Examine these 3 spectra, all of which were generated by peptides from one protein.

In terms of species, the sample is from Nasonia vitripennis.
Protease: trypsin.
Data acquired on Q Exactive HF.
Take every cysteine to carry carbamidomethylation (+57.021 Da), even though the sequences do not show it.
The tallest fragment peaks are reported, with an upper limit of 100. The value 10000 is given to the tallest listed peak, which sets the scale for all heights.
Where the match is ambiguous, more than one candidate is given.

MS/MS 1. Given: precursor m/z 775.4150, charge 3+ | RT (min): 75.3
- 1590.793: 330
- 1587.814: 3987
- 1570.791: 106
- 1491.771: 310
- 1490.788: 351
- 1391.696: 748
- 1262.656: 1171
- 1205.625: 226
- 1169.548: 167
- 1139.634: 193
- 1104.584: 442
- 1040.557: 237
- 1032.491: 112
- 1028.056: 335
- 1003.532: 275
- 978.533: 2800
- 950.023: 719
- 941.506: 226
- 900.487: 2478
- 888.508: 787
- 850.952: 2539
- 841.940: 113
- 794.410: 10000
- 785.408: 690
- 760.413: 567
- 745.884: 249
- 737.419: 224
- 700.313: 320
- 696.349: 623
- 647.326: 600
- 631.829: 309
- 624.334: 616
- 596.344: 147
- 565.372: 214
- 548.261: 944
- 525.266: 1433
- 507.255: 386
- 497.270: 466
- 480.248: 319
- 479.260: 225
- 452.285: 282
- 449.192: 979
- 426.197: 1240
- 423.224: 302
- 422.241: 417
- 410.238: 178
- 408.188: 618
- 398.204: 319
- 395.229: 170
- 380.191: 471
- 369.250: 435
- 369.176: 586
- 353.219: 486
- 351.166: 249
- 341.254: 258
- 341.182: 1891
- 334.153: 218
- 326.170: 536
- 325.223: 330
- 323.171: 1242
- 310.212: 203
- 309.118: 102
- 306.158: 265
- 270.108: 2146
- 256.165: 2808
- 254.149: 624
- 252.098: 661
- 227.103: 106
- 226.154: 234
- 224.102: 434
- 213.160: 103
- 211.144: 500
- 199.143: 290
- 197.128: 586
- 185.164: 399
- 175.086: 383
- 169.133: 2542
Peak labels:
449.192  y4
548.261  y5
647.326  y6
760.413  y7
888.508  y8
1003.532  y9
1104.584  y10
1205.625  y11
1262.656  y12
631.829  y12++
1391.696  y13
696.349  y13++
745.884  y14++
1587.814  y15
794.410  y15++
850.952  y16++
900.487  y17++
950.023  y18++
978.533  y19++
1028.056  y20++
270.108  b3
369.176  b4
426.197  b5
525.266  b6
624.334  b7
737.419  b8
1570.791  y15-NH3
785.408  y15-H2O++
841.940  y16-H2O++
941.506  y18-NH3++
252.098  b3-H2O
351.166  b4-H2O
408.188  b5-H2O
507.255  b6-H2O
341.182  a4
398.204  a5
497.270  a6
169.133  PV-CO internal
185.164  VI-CO internal
197.128  PV internal
199.143  VV internal
211.144  IP internal
213.160  VI internal
254.149  GPV internal
256.165  VGV internal
310.212  VIP internal
326.170  PVE internal
341.254  KLV internal
353.219  PVGV internal
369.250  GVVI internal
452.285  PVGVV internal
565.372  PVGVVI internal
Rank 1: DGPVGVVIPVEGTTDKLVVGCGR
Certainty: near certain, 99%

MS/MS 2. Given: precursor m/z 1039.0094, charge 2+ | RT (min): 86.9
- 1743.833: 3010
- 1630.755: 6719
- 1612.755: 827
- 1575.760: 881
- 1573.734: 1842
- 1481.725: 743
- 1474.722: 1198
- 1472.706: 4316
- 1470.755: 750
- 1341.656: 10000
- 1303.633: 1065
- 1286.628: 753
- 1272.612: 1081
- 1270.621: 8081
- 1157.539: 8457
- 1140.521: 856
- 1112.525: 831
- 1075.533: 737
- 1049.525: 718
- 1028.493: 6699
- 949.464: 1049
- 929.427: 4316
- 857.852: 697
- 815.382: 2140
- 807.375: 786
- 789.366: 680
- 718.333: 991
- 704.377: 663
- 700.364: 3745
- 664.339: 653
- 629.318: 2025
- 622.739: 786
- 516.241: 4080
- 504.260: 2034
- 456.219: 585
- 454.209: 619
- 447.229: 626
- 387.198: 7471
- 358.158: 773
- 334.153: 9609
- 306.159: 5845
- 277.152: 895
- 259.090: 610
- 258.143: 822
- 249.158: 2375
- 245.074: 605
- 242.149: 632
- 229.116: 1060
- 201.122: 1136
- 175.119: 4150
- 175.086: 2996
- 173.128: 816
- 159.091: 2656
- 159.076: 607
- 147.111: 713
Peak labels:
175.119  y1
387.198  y3
516.241  y4
629.318  y5
700.364  y6
815.382  y7
929.427  y8
1028.493  y9
1157.539  y10
1270.621  y11
1341.656  y12
1472.706  y13
1573.734  y14
1630.755  y15
1743.833  y16
334.153  b2
447.229  b3
504.260  b4
807.375  b7
1049.525  b9
1140.521  y10-NH3
1612.755  y15-H2O
718.333  b6-H2O
789.366  b7-H2O
306.159  a2
159.076  GT internal
201.122  EV-CO internal
229.116  EV internal
159.091  immonium W
Rank 1: FWLGTMALEVNDAIEPDR
Certainty: near certain, 99%

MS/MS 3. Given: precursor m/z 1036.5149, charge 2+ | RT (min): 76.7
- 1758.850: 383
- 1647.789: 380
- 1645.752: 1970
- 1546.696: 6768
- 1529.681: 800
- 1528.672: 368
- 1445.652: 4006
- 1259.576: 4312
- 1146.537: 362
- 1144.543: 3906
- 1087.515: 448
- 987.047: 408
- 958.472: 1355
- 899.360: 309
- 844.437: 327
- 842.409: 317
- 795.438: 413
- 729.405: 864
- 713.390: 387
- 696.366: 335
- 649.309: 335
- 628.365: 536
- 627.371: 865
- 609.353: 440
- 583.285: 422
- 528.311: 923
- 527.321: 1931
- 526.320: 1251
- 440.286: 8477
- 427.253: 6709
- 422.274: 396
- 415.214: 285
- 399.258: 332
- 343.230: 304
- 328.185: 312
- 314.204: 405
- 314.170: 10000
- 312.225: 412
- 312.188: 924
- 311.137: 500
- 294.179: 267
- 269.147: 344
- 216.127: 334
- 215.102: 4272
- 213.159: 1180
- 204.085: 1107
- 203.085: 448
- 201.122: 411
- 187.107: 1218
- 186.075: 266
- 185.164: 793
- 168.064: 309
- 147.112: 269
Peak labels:
147.112  y1
343.230  y3
440.286  y4
527.321  y5
628.365  y6
729.405  y7
844.437  y8
958.472  y9
1087.515  y10
1144.543  y11
1259.576  y12
1445.652  y13
1546.696  y14
1645.752  y15
1758.850  y16
215.102  b2
314.170  b3
427.253  b4
526.320  b5
627.371  b6
422.274  y4-H2O
1529.681  y14-NH3
609.353  b6-H2O
795.438  b7-H2O
1528.672  b14-NH3
187.107  a2
399.258  a4
185.164  VL-CO internal
201.122  VT internal
213.159  VL internal
294.179  PPV internal
312.225  VVL internal
314.204  LVT internal
Rank 1: DVVLVTWDGENDTTSPPVK
Certainty: near certain, 99%

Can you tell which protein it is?
Regucalcin (100113493, A0A7M7R298).

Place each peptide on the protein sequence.
DGPVGVVIPVEGTTDKLVVGCGR (54-76), DVVLVTWDGENDTTSPPVK (77-95), FWLGTMALEVNDAIEPDR (120-137).

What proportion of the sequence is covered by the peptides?
Coverage = 60/309 residues = 19%.